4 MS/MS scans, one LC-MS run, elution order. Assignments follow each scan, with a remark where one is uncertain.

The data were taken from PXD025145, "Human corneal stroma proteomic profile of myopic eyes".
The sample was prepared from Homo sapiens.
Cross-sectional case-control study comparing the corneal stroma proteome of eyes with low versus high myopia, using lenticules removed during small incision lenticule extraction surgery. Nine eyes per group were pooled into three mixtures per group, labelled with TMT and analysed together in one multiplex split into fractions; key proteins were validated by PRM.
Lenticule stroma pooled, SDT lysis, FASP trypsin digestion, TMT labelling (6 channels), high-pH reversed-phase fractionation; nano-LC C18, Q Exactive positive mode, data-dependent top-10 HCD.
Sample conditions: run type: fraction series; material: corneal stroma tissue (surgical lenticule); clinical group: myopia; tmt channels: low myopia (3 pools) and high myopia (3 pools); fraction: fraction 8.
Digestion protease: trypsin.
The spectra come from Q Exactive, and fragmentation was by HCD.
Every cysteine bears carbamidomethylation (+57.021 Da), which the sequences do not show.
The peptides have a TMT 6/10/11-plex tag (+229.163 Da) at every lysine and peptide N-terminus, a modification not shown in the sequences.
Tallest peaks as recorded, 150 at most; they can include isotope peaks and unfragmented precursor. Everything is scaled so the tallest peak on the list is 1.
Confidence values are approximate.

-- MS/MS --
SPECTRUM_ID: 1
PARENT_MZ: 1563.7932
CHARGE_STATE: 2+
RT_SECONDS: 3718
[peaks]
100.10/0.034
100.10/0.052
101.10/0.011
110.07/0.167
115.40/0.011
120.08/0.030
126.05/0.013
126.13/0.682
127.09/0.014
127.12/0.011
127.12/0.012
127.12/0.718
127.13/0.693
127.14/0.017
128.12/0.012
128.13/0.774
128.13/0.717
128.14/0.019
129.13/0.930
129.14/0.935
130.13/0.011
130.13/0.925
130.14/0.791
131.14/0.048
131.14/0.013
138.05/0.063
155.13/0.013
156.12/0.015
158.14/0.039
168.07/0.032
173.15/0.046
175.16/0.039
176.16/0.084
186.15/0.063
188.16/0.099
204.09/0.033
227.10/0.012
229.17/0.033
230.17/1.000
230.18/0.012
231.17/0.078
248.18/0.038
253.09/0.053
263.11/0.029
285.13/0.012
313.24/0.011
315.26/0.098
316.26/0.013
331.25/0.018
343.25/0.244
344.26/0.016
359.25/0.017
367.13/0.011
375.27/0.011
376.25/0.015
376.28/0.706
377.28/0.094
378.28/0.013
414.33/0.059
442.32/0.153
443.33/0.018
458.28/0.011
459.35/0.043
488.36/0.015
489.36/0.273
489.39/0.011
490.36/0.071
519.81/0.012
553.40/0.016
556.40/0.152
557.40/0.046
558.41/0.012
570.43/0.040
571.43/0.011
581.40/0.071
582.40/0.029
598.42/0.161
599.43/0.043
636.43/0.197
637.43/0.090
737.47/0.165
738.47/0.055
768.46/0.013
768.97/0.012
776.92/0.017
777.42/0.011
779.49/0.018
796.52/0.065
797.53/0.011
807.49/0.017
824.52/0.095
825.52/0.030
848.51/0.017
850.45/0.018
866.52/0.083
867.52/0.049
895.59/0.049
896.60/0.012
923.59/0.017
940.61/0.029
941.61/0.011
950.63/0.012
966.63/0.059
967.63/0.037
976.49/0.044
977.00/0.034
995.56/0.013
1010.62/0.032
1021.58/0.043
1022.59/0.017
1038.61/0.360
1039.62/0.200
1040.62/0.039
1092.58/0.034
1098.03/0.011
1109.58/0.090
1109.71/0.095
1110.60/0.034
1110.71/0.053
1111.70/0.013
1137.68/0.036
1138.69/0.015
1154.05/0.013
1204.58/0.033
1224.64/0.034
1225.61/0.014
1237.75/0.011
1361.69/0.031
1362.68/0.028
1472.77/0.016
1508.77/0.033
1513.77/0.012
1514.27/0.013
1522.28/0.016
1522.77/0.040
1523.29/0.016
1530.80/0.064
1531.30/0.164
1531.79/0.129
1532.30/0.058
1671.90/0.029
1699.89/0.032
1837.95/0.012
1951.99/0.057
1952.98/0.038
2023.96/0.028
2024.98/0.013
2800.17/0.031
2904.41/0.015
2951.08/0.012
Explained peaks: immonium H 110.07, immonium F 120.08, tag reporter 126.13, tag reporter 127.12, tag reporter 127.12, tag reporter 127.13, tag reporter 127.14, tag reporter 128.12, tag reporter 128.13, tag reporter 128.13, tag reporter 128.14, tag reporter 129.13, tag reporter 129.14, tag reporter 130.13, tag reporter 130.13, tag reporter 130.14, tag reporter 131.14, tag reporter 131.14, internal-PE 227.10, cleaved tag 230.17, cleaved tag iso1 231.17, internal-HD 253.09, internal-FH 285.13, a1+ 315.26, a1+ iso1 316.26, b1+ 343.25, b1+ iso1 344.26, y1-NH3+ 359.25, internal-HDN 367.13, y1+ 376.28, y1+ iso1 377.28, y1+ iso2 378.28, a2+ 414.33, b2+ 442.32, b2+ iso1 443.33, y2+ 489.36, y2+ iso1 490.36, a3+ 570.43, a3+ iso1 571.43, b3-NH3+ 581.40, b3-NH3+ iso1 582.40, b3+ 598.42, b3+ iso1 599.43, y3+ 636.43, y3+ iso1 637.43, y4+ 737.47, y4+ iso1 738.47, a5+ 796.52, a5+ iso1 797.53, b5-NH3+ 807.49, b5+ 824.52, b5+ iso1 825.52, y5-H2O+ 848.51, y5+ 866.52, y5+ iso1 867.52, a6+ 895.59, a6+ iso1 896.60, b6+ 923.59, y6+ 995.56, a7+ 1010.62, b7-NH3+ 1021.58, b7-NH3+ iso1 1022.59, b7+ 1038.61, b7+ iso1 1039.62, b7+ iso2 1040.62, y7-NH3+ 1092.58, b8+ 1137.68, b8+ iso1 1138.69, y8+ 1224.64, y9+ 1361.69, y10+ 1508.77, precursor-CH4SO++ 1530.80, precursor-CH4SO++ iso1 1531.30, precursor-CH4SO++ iso2 1531.79, precursor-CH4SO++ iso3 1532.30, b15-CH4SO+ 1951.99, b15-CH4SO+ iso1 1952.98
Proposed sequence: LVRPEVDVM[Oxidation]CTAFHDNEETFLK at M+2 (probable); LVRPEVDVM[Oxidation]CTAFHDN[Deamidated]EETFLK at M+1 (unlikely)
Either deamidation, or the instrument picked a heavier isotope.

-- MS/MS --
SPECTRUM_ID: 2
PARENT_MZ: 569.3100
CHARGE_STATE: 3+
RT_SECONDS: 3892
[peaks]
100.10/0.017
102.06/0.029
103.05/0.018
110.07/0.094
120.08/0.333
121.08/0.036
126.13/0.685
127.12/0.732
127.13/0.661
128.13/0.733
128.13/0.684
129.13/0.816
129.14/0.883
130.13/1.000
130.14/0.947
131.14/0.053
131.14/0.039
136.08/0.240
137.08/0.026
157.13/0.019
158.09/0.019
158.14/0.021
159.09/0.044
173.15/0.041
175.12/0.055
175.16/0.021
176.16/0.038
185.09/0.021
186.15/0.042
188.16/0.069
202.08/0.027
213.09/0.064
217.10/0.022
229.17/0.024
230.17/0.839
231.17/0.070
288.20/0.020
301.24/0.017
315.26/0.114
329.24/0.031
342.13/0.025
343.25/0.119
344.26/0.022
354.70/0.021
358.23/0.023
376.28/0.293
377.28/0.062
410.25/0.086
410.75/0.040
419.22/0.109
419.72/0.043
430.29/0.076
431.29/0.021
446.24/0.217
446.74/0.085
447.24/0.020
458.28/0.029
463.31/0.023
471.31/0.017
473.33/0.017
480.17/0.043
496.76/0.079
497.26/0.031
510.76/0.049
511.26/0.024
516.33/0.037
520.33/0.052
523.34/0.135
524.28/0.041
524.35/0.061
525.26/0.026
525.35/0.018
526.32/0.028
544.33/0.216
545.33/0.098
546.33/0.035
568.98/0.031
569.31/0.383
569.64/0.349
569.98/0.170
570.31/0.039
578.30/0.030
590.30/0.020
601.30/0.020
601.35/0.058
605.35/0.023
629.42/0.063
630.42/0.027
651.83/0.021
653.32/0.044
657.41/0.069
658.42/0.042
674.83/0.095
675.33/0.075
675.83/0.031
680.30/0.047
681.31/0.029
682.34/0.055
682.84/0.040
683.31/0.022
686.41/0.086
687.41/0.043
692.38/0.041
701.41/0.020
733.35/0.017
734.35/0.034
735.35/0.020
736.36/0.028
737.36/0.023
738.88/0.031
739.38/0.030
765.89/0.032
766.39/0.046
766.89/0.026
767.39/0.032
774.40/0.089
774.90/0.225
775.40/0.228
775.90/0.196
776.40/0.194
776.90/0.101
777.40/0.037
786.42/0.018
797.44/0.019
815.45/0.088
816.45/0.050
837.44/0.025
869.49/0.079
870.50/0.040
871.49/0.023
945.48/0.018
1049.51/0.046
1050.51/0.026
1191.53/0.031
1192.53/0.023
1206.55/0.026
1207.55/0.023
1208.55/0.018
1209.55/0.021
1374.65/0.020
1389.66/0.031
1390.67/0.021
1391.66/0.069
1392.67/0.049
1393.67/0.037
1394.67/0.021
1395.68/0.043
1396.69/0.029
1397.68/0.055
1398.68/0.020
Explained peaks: immonium F 120.08, immonium F iso1 121.08, tag reporter 126.13, tag reporter 127.12, tag reporter 127.13, tag reporter 128.13, tag reporter 128.13, tag reporter 129.13, tag reporter 129.14, tag reporter 130.13, tag reporter 130.14, tag reporter 131.14, tag reporter 131.14, immonium Y 136.08, immonium Y iso1 137.08, cleaved tag 230.17, cleaved tag iso1 231.17, a1+ 315.26, b1+ 343.25, b1+ iso1 344.26, y1+ 376.28, y1+ iso1 377.28, y4++ 419.22, y4++ iso1 419.72, b2+ 430.29, b2+ iso1 431.29, a3+ 516.33, y2+ 523.34, y2+ iso1 524.35, y6++ 525.26, y2+ iso2 525.35, b3-H2O+ 526.32, b3+ 544.33, b3+ iso1 545.33, b3+ iso2 546.33, precursor+++ 569.31, precursor+++ iso1 569.64, precursor+++ iso2 569.98, precursor+++ iso3 570.31, a4+ 629.42, a4+ iso1 630.42, b4+ 657.41, b4+ iso1 658.42, y9++ 682.34, y9++ iso1 682.84, y3+ 686.41, y3+ iso1 687.41, y4+ 837.44, b6+ 869.49, b6+ iso1 870.50, y6+ 1049.51, y6+ iso1 1050.51
Proposed sequence: ISNIPDEYFK and a sodium ion in place of a proton (+21.982 Da), position not fixed by the fragments (probable)

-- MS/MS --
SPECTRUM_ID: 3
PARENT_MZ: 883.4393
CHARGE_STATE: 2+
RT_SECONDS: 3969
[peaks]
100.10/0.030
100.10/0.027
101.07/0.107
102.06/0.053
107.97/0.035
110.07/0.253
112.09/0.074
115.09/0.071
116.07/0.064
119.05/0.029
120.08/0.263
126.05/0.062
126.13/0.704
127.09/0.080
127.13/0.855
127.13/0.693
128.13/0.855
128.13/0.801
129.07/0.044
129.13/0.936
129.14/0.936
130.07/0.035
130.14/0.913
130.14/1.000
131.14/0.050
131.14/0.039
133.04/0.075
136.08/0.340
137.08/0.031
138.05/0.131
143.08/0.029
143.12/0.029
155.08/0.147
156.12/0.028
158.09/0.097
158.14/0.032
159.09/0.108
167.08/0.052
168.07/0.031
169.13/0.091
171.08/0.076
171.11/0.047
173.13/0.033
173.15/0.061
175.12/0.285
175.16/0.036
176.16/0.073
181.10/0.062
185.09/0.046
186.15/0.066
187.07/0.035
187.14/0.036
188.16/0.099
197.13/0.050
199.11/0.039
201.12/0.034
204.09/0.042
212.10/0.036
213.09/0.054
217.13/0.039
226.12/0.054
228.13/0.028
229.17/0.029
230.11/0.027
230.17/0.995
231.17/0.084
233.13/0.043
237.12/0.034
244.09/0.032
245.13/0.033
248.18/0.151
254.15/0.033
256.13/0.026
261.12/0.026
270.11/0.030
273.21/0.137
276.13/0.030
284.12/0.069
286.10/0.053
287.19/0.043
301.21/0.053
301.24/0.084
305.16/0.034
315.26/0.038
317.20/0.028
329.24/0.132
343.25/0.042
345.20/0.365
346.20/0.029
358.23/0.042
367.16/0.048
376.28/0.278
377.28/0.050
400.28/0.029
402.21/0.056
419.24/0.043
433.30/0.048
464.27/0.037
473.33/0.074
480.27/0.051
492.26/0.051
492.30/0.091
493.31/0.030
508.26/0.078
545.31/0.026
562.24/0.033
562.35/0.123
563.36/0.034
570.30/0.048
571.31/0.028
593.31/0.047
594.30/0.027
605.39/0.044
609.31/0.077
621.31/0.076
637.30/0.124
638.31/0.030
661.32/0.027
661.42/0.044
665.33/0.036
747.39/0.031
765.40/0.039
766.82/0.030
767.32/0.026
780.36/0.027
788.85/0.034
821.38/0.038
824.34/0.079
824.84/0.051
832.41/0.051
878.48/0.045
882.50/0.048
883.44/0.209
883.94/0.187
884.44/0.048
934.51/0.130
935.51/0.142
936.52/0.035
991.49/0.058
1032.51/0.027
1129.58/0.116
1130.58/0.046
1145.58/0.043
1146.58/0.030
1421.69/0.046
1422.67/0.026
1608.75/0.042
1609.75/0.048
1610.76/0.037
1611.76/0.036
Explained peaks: immonium E 102.06, immonium R-NH3 112.09, immonium F 120.08, tag reporter 126.13, tag reporter 127.13, tag reporter 127.13, tag reporter 128.13, tag reporter 128.13, tag reporter 129.13, tag reporter 129.14, tag reporter 130.14, tag reporter 130.14, tag reporter 131.14, tag reporter 131.14, immonium C(cam) 133.04, y1-NH3+ 158.09, y1+ 175.12, cleaved tag 230.17, cleaved tag iso1 231.17, internal-GPV 254.15, y2-NH3+ 305.16, a1+ 317.20, b1+ 345.20, b1+ iso1 346.20, y3-NH3+ 402.21, y3+ 419.24, a2+ 464.27, b2+ 492.26, y9-NH3++ 508.26, y4-NH3+ 562.24, a3+ 593.31, b3+ 621.31, y5-NH3+ 661.32, b5+ 821.38, y7+ 832.41, precursor++ 883.44, precursor++ iso1 883.94, precursor++ iso2 884.44, b7+ 991.49, y10+ 1145.58, y10+ iso1 1146.58, y12+ 1421.69
Proposed sequence: DFEP[Oxidation]SLGPVCPFR (possible)

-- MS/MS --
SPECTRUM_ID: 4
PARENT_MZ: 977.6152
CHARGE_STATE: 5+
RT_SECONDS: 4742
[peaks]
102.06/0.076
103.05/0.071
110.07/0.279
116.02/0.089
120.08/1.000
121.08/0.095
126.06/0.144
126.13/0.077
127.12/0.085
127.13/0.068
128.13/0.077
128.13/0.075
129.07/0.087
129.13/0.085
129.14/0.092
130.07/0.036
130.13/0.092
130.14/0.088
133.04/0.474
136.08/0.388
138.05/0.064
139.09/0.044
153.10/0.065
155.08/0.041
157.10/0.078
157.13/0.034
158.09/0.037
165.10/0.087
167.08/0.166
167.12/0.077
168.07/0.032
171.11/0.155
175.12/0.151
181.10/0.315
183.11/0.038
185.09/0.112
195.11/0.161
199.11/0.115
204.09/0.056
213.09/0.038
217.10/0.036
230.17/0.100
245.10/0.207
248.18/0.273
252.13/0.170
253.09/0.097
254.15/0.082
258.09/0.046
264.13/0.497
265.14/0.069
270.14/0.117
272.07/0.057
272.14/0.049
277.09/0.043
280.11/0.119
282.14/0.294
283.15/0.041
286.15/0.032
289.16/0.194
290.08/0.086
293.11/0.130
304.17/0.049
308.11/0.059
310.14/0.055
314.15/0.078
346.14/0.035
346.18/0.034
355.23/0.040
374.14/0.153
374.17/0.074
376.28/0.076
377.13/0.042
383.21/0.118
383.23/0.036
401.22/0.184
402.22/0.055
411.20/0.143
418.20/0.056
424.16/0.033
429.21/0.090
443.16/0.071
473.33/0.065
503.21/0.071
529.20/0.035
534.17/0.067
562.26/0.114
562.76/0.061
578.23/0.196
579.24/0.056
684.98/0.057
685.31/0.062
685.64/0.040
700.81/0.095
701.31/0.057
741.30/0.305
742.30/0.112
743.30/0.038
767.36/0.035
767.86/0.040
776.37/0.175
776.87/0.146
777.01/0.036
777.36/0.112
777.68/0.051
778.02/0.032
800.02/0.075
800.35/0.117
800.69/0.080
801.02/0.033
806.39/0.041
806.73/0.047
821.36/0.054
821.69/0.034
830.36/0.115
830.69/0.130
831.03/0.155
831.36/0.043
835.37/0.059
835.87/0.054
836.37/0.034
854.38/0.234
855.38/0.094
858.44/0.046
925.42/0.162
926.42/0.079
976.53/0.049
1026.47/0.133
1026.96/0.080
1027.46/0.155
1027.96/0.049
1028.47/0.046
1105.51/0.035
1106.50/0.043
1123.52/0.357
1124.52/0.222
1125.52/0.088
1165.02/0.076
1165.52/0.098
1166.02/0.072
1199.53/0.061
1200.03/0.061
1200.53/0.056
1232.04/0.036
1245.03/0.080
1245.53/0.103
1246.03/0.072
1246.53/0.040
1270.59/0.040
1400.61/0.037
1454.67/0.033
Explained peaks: immonium E 102.06, immonium H 110.07, immonium F 120.08, immonium F iso1 121.08, tag reporter 126.13, tag reporter 127.12, tag reporter 127.13, tag reporter 128.13, tag reporter 128.13, tag reporter 129.13, tag reporter 129.14, tag reporter 130.13, tag reporter 130.14, immonium C(cam) 133.04, immonium Y 136.08, y1-NH3+ 158.09, y1+ 175.12, cleaved tag 230.17, internal-PTA-H2O 252.13, internal-PPS-H2O 264.13, internal-PPS-H2O iso1 265.14, internal-PTA 270.14, y2-NH3+ 272.14, internal-PPS 282.14, internal-PPS iso1 283.15, y2+ 289.16, internal-FPT 346.18, internal-WTI-H2O 383.21, internal-PTAL 383.23, internal-WTI 401.22, internal-WTI iso1 402.22, y3+ 418.20, internal-PPSF 429.21, internal-HDFE 529.20, y9++ 562.26, y9++ iso1 562.76, y4+ 578.23, y4+ iso1 579.24, b10-H2O++ 700.81, b10-H2O++ iso1 701.31, y5+ 741.30, y5+ iso1 742.30, y5+ iso2 743.30, y13-H2O++ 767.36, y13-NH3++ 767.86, y13++ 776.37, y13++ iso1 776.87, y6+ 854.38, y6+ iso1 855.38, y7+ 925.42, y7+ iso1 926.42, y8+ 1026.47, y8+ iso1 1027.46, y8+ iso2 1028.47, y9-H2O+ 1105.51, y9-H2O+ iso1 1106.50, y9+ 1123.52, y9+ iso1 1124.52, y9+ iso2 1125.52, b17-H2O++ 1165.02, b17-H2O++ iso1 1165.52, b17-H2O++ iso2 1166.02, b18-H2O++ 1245.03, b18-H2O++ iso1 1245.53, b18-H2O++ iso2 1246.03, b18-H2O++ iso3 1246.53, y10+ 1270.59, b10-H2O+ 1400.61, y12+ 1454.67
Proposed sequence: Q[Deamidated]VYEVHDSDDWTIHDFECPMECFCPPSFPTALYCENR at M+2 (possible); QVYEVHDSDDWTIHDFECPMECFCPPSFPTALYCENR at M+3 (unlikely)
Either deamidation, or the instrument picked a heavier isotope.